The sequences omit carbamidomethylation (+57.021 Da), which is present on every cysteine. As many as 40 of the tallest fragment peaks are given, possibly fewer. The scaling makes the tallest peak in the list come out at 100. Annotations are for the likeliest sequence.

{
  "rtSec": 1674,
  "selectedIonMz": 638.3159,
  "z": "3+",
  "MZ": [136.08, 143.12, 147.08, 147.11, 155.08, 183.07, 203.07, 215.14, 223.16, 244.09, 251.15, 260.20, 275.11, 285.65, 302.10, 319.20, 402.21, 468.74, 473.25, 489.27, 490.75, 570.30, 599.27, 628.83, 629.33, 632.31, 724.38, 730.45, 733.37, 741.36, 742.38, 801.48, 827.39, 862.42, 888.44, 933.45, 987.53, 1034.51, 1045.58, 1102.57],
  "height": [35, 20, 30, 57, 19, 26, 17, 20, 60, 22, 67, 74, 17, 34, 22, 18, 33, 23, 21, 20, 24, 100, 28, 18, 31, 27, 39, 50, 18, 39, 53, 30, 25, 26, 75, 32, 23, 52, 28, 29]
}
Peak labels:
147.11: y_1 +K
260.20: y_2 +I
733.37: y_6
862.42: y_7 +E
933.45: y_8 +A
1034.51: y_9 +T
888.44: y_15++
251.15: b_2 +HL
742.38: b_6
490.75: b_8++ +HT
827.39: b_14++
724.38: b_6-H2O
223.16: a_2
632.31: precursor-H2O+++
215.14: internal LT
136.08: immonium Y
Proposed sequence: HLNLTYHTAETQEDIK
Probability correct: 0.99
Alternatives: none found
PTMs: none; Calculated mass: 1911.9327 Da; Error: -3.5 ppm; Backbone bonds with an ion: 9 of 15

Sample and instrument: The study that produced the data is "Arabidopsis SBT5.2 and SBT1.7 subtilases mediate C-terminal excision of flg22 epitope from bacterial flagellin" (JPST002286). Recorded for this sample: organism: Arabidopsis thaliana; strain: Columbia; material: submerged culture medium; genotype: wild type; medium: B5 liquid medium with 1% sucrose; extract: Lys-C/trypsin digest. The sample was digested using trypsin. Tandem mass spectra were obtained on Q Exactive by means of HCD fragmentation.